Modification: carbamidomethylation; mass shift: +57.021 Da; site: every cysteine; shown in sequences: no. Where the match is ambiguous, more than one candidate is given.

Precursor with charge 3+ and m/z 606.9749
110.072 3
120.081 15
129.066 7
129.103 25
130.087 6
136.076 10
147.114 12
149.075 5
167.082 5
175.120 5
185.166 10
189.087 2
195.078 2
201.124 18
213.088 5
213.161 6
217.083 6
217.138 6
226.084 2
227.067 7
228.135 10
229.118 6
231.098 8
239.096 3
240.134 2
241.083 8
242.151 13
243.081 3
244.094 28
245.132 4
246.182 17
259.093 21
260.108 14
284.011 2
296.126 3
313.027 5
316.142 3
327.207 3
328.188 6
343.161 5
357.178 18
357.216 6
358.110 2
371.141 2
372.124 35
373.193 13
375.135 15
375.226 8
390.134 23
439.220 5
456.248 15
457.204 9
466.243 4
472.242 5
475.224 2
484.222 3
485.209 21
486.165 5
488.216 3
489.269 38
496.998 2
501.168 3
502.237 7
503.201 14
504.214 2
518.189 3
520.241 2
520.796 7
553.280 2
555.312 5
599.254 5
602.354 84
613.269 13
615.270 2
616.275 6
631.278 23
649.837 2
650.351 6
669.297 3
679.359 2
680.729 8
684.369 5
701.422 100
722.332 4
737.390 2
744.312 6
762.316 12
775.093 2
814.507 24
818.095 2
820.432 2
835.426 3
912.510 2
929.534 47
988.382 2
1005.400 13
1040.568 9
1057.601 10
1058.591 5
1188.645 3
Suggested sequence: EEMLQMQDIVLNEVK (high)
Modified residues: none
Calculated monoisotopic mass: 1817.8903 Da
Explained intensity: 78%
Bonds covered: 12 of 14
Source protein: DNA polymerase beta (POLB, P06746)
Protein positions: 153-167
Protein's organism: Homo sapiens
Measured neutral mass: 1817.903 Da
Assignments: 701.422 -> y6, 602.354 -> y5, 929.534 -> y8, 489.269 -> y4, 372.124 -> b3-H2O, 244.094 -> int(QD), 129.103 -> y1-H2O, 814.507 -> y7, 390.134 -> b3, 631.278 -> b5, 259.093 -> b2, 485.209 -> b4-H2O, 357.178 -> int(QDI), 201.124 -> int(DI-CO), 246.182 -> y2, 375.135 -> int(MQD), 456.248 -> int(QDIV), 260.108 -> int(QM), 613.269 -> b5-H2O, 373.193 -> int(MLQ), 242.151 -> int(LQ), 1005.400 -> b8, 762.316 -> b6, 147.114 -> y1, 1057.601 -> y9, 185.166 -> int(IV-CO), 228.135 -> int(LN), 1040.568 -> y9-NH3, 375.226 -> y3, 231.098 -> a2, 241.083 -> b2-H2O, 502.237 -> int(EMLQ), 229.118 -> int(DI), 130.087 -> y1-NH3, 744.312 -> b6-H2O, 328.188 -> int(DIV), 357.216 -> y3-H2O, 217.138 -> int(ML-CO), 213.161 -> int(IV), 343.161 -> int(NEV), 472.242 -> y4-NH3, 245.132 -> int(ML), 327.207 -> int(VLN), 1188.645 -> y10, 488.216 -> int(MQDI), 912.510 -> y8-NH3, 649.837 -> y11-H2O^2, 988.382 -> b8-NH3

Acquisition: organism=Homo sapiens. Digest: trypsin. The fragments were produced by HCD.